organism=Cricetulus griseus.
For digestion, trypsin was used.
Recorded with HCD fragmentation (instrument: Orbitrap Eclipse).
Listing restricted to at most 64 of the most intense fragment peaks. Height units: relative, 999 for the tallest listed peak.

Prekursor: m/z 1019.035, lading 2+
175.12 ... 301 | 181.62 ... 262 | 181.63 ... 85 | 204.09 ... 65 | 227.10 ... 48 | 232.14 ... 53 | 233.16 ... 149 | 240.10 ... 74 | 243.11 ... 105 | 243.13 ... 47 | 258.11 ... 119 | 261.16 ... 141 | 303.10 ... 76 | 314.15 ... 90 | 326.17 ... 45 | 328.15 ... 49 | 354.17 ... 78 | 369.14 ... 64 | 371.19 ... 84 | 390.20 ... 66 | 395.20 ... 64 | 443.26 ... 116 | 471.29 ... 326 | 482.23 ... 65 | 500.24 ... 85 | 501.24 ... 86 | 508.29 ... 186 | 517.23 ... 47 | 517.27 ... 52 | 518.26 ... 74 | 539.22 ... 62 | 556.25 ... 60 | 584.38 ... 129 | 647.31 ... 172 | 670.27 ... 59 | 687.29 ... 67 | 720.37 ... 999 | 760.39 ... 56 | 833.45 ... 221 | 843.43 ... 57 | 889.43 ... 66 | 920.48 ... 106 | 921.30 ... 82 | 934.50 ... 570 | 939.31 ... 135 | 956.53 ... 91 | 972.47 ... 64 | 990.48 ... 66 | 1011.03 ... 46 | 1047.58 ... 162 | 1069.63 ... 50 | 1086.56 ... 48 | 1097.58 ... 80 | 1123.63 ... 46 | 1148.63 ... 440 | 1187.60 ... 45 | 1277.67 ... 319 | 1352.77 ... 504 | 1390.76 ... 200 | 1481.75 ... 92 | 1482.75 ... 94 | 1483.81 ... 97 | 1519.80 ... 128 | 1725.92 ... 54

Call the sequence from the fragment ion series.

The precursor sits at m/z 1019.035 with charge 2+, so the neutral mass is 2036.055 Da.

y series, read from the C-terminus, starting from water plus a proton (19.018):
y1 175.12: +156.10 = R
y2 232.14: +57.02 = G
y3 395.20: +163.06 = Y
y4 508.29: +113.09 = L/I
y6 720.37: +212.08 = a gap, perhaps D + P
y7 833.45: +113.08 = L/I
y8 934.50: +101.05 = T
y9 1047.58: +113.08 = L/I
y10 1148.63: +101.05 = T
y11 1277.67: +129.04 = E
y12 1390.76: +113.09 = L/I
y13 1519.80: +129.04 = E
Beyond the last y ion, up to the whole peptide (MH+): 517.26 = a stretch of undetermined residues

b-ion series, N-terminus onward, starting at 1.007 (a proton):
b2 261.16: +260.15 = a gap, perhaps F + L/I
b3 390.20: +129.04 = E
b4 518.26: +128.06 = Q
b5 647.31: +129.05 = E
b6 760.39: +113.08 = L/I
b7 889.43: +129.04 = E
b8 990.48: +101.05 = T

So far the sequence reads [260.15]EQELETLTL[212.08]LYGR, with masses in place of the unread parts. Leu and Ile weigh the same, so both are written L.

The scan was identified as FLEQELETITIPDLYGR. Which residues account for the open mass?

- FL: calculated 260.152, observed 260.15
- PD: calculated 212.080, observed 212.08
Whole peptide: calculated 2036.047 Da, measured 2036.055.

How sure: 0.99
Matched peaks: 175.12 (y(1)), 232.14 (y(2)), 233.16 (a(2)), 240.10 (internal EQ-H2O), 243.13 (internal LE), 258.11 (internal EQ), 261.16 (b(2)), 326.17 (internal IPD), 371.19 (internal LEQ), 390.20 (b(3)), 395.20 (y(3)), 500.24 (internal LEQE), 501.24 (b(4)-NH3), 508.29 (y(4)), 518.26 (b(4)), 647.31 (b(5)), 720.37 (y(6)), 760.39 (b(6)), 833.45 (y(7)), 889.43 (b(7)), 934.50 (y(8)), 972.47 (b(8)-H2O), 990.48 (b(8)), 1047.58 (y(9)), 1148.63 (y(10)), 1277.67 (y(11)), 1390.76 (y(12)), 1519.80 (y(13))
Likely co-fragmented peptide: NQANQMPSVLWWLPVQK (2+, m/z 1020.03): 243.11 (b(2)), 314.15 (b(3)), 471.29 (y(4)), 584.38 (y(5)), 687.29 (b(6)), 1069.63 (y(8)), 1352.77 (y(11)), 1483.81 (y(12)), 1725.92 (y(14))